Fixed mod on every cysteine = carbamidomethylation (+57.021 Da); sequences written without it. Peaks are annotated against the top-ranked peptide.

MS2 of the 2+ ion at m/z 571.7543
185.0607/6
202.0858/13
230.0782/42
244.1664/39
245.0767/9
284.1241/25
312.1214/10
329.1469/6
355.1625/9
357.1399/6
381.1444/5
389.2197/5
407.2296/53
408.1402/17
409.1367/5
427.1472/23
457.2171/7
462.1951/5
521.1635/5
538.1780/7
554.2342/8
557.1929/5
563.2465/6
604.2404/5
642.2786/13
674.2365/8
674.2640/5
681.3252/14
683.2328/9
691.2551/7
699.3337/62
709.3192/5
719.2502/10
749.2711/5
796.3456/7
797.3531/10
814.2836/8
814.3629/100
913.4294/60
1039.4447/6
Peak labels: {"a2": 202.0858, "b2": 230.0782, "y2": 244.1664, "internal DE": 245.0767, "b3-NH3": 312.1214, "b3": 329.1469, "y3-H2O": 389.2197, "y3": 407.2296, "internal DEY": 408.1402, "b4-NH3": 427.1472, "y7++": 457.2171, "precursor-NH3++": 563.2465, "y5-H2O": 681.3252, "y5": 699.3337, "b6-NH3": 719.2502, "y6-H2O": 796.3456, "y6": 814.3629, "y7": 913.4294}
Plausible peptides:
1. DNVDEYYPK (0.99)
PTMs: none
Formula: C51H71N11O19
Precursor error: +1.1 ppm
Cleavages seen: 5 of 8
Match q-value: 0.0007
Protein's organism: Acetivibrio thermocellus
Measured neutral mass: 1141.494 Da

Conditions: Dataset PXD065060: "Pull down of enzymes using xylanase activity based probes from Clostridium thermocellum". The sample originates from Acetivibrio thermocellus DSM 2360. Sample conditions: strain: DSM 2360; material: secretome; medium: MTC medium with cellobiose. The protease used was trypsin. MS/MS acquired on timsTOF HT.